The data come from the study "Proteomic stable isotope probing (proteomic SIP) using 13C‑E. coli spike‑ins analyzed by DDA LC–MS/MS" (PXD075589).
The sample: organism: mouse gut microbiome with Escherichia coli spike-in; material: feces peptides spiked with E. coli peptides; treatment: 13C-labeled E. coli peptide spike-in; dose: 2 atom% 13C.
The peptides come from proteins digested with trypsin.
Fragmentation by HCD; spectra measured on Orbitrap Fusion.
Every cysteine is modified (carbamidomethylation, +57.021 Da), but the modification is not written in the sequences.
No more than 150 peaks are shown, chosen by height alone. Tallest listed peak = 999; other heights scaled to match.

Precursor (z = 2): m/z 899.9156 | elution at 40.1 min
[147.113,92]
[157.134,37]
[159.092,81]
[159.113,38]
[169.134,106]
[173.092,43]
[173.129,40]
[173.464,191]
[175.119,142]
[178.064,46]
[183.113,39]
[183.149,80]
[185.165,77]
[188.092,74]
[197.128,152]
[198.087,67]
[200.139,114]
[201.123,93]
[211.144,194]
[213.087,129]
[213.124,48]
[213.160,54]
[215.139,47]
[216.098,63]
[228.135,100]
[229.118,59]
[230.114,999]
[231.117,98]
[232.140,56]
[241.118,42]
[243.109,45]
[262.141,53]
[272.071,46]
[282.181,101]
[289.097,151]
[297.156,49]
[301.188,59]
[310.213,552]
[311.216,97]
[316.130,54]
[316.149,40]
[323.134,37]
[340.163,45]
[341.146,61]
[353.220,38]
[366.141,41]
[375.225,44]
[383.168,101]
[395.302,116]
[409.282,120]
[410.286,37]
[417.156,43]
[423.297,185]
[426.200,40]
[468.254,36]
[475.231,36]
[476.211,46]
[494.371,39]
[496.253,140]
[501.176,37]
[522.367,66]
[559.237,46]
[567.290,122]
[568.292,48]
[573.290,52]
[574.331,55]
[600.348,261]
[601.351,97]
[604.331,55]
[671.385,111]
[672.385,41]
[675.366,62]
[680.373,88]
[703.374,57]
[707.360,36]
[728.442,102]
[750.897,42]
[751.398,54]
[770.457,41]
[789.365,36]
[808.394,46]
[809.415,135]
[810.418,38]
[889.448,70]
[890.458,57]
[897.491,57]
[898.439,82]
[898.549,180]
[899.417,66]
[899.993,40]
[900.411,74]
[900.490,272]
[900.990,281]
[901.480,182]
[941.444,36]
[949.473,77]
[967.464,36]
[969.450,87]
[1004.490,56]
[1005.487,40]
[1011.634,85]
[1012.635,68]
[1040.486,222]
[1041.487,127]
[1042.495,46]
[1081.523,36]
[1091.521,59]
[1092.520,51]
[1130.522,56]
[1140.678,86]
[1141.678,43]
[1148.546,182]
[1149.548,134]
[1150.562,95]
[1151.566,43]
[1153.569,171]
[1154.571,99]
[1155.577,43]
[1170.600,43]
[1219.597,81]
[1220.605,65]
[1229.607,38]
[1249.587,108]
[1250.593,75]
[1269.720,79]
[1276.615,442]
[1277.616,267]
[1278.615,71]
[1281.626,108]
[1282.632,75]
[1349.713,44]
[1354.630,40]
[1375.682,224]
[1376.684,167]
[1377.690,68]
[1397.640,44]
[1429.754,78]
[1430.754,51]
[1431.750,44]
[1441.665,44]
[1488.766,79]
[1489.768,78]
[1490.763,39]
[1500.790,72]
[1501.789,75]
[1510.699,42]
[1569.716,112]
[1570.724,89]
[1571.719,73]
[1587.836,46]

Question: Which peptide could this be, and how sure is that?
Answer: SASHIALECALQCQPN
Reliability: very strong, 99%

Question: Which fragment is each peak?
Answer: 213.09 -> y_2-NH3 | 230.11 -> y_2 | 231.12 -> y_2 M+1 | 340.16 -> y_3-H2O | 341.15 -> y_3-NH3 | 383.17 -> b_4 | 417.16 -> int. QCQ | 468.25 -> a_5 | 496.25 -> b_5 | 501.18 -> y_4-NH3 | 567.29 -> b_6 | 568.29 -> b_6 M+1 | 680.37 -> b_7 | 809.42 -> b_8 | 810.42 -> b_8 M+1 | 969.45 -> b_9 | 1040.49 -> b_10 | 1041.49 -> b_10 M+1 | 1042.50 -> b_10 M+2 | 1153.57 -> b_11 | 1154.57 -> b_11 M+1 | 1155.58 -> b_11 M+2 | 1281.63 -> b_12 | 1282.63 -> b_12 M+1 | 1441.67 -> b_13 | 1569.72 -> b_14 | 1570.72 -> b_14 M+1 | 1571.72 -> b_14 M+2

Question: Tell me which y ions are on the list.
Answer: y2.

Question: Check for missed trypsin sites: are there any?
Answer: Missed cleavages: none.

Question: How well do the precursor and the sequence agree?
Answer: From the calculated m/z, 899.9142, an error of +1.6 ppm follows.

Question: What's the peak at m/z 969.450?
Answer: m/z 969.450, ion b_9, the first 9 residues (SASHIALEC), charge 1+.